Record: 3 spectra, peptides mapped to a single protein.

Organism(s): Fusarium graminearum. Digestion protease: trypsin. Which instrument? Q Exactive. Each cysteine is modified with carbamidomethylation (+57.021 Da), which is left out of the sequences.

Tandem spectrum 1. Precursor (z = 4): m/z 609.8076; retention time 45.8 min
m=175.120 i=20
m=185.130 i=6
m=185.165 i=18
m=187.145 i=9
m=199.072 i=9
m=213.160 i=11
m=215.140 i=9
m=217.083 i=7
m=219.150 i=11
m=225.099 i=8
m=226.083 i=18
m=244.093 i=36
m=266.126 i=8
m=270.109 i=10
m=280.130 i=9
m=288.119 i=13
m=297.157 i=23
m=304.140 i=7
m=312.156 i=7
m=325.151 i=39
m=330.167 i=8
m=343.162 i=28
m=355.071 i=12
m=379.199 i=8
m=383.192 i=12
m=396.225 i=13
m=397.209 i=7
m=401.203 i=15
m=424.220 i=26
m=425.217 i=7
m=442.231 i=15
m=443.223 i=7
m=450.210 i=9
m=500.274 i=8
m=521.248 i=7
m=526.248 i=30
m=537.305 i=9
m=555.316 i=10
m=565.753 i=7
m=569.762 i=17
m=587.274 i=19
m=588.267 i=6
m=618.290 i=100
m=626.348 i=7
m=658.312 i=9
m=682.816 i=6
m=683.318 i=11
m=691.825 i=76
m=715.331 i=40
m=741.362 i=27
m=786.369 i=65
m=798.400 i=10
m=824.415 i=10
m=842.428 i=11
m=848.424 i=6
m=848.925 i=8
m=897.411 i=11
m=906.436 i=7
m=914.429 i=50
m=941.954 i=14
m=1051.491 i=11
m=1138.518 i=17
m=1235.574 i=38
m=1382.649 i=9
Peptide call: ENVVIADTLVFPSHQAGAGSMHR
Confidence: high, 99%
Assignments: y1 175.120, internal-IA 185.130, internal-VI-CO 185.165, internal-TL-CO 187.145, internal-DT-H2O 199.072, internal-VI 213.160, internal-TL 215.140, internal-DT 217.083, internal-SH 225.099, b2-H2O 226.083, b2 244.093, internal-HQ 266.126, internal-ADT-H2O 270.109, internal-ADT 288.119, internal-DTL-H2O 312.156, b3-H2O 325.151, internal-DTL 330.167, b3 343.162, internal-IADT 401.203, b4-H2O 424.220, b4 442.231, y3 443.223, internal-PSHQ 450.210, internal-PSHQA 521.248, y10++ 526.248, b5-H2O 537.305, b5 555.316, y11++ 569.762, y5 587.274, y12++ 618.290, b6 626.348, y6 658.312, y13-H2O++ 682.816, y13-NH3++ 683.318, y13++ 691.825, y7 715.331, y14++ 741.362, y8 786.369, b8-H2O 824.415, b8 842.428, y16++ 848.424, y16++ 13C 848.925, y9-NH3 897.411, y9 914.429, y10 1051.491, y11 1138.518, y12 1235.574, y13 1382.649

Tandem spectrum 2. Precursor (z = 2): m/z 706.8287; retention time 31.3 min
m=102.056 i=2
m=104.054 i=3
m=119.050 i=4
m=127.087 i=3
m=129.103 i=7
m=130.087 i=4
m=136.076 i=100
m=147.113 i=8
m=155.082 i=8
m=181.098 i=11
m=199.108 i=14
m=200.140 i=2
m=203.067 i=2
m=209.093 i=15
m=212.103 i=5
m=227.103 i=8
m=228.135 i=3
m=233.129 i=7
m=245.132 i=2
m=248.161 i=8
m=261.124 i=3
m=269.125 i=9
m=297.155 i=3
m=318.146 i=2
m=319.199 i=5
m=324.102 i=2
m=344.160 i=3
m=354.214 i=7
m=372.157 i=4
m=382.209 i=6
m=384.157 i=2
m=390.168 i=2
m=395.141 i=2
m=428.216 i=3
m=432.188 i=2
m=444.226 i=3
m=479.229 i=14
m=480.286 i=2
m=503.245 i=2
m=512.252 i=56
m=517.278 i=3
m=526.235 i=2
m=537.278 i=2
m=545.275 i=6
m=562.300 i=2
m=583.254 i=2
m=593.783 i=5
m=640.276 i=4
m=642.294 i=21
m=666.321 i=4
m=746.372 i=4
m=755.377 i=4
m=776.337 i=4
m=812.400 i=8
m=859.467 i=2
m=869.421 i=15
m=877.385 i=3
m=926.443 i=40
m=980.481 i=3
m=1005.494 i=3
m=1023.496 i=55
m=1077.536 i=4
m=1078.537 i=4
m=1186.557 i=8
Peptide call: EPYPGGGIYCATK
Confidence: high, 99%
Assignments: a1 102.056, internal-PG-CO 127.087, y1-H2O 129.103, y1-NH3 130.087, imm(Y) 136.076, y1 147.113, internal-PG 155.082, a2 199.108, b2-H2O 209.093, internal-PGG 212.103, b2 227.103, internal-GGI 228.135, internal-PY-CO 233.129, y2 248.161, internal-PY 261.124, internal-PGGG 269.125, internal-YPG 318.146, y3 319.199, internal-YC 324.102, b3-H2O 372.157, internal-PGGGI 382.209, b3 390.168, internal-YCA 395.141, y4 479.229, y10-H2O++ 503.245, y10++ 512.252, b5-H2O 526.235, internal-PGGGIY 545.275, b6-H2O 583.254, y11++ 593.783, b7-H2O 640.276, y5 642.294, y6 755.377, y7 812.400, y8 869.421, y9 926.443, y10-H2O 1005.494, y10 1023.496, y11 1186.557
Likely also present: SDMPSNIEAGAYR (2+, m/z 705.82): b2 203.067, y5 537.278, y6 666.321, y9 980.481, y10 1077.536

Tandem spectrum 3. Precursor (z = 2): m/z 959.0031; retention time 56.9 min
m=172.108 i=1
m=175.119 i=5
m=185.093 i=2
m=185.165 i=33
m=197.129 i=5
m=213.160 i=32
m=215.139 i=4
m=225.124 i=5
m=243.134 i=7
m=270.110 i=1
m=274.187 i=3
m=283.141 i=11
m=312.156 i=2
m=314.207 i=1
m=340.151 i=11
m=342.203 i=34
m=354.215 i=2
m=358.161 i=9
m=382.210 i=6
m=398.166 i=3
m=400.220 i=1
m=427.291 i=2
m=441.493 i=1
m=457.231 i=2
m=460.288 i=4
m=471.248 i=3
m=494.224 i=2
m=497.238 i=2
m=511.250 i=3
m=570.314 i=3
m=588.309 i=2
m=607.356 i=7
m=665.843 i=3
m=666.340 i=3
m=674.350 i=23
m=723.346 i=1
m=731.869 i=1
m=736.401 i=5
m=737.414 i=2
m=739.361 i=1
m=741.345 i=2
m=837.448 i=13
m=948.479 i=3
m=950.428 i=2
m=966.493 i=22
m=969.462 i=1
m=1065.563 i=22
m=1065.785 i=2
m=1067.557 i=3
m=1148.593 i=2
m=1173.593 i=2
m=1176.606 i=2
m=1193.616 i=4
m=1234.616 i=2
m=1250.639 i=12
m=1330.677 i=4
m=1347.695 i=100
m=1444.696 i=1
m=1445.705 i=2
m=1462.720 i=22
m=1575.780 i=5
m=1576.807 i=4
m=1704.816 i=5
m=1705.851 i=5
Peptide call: VIEIDPGQVETEFSVVR
Confidence: high, 99%
Assignments: y1 175.119, a2 185.165, b2 213.160, internal-IE-CO 215.139, internal-IE-H2O 225.124, internal-IE 243.134, internal-DPG 270.110, y2 274.187, internal-PGQ 283.141, a3 314.207, internal-EID-H2O 340.151, b3 342.203, internal-EID 358.161, internal-PGQV 382.210, internal-DPGQ 398.166, y4 460.288, internal-IEID 471.248, internal-PGQVE 511.250, b5 570.314, y10-H2O++ 588.309, y5 607.356, y12-NH3++ 665.843, y12-NH3++ 13C 666.340, y12++ 674.350, y13-NH3++ 723.346, y13++ 731.869, y6 736.401, y7 837.448, y8-H2O 948.479, y8 966.493, y9 1065.563, y10 1193.616, y11 1250.639, y12-NH3 1330.677, y12 1347.695, y13-H2O 1444.696, y13-NH3 1445.705, y13 1462.720

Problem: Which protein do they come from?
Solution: Oxidoreductase (FUG_LOCUS72739, A0A2H3GMR9, Gibberella zeae).

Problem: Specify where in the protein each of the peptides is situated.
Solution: EPYPGGGIYCATK (163-175), VIEIDPGQVETEFSVVR (196-212), ENVVIADTLVFPSHQAGAGSMHR (247-269).

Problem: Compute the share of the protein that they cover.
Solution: 53 of 272 residues, which is 19%.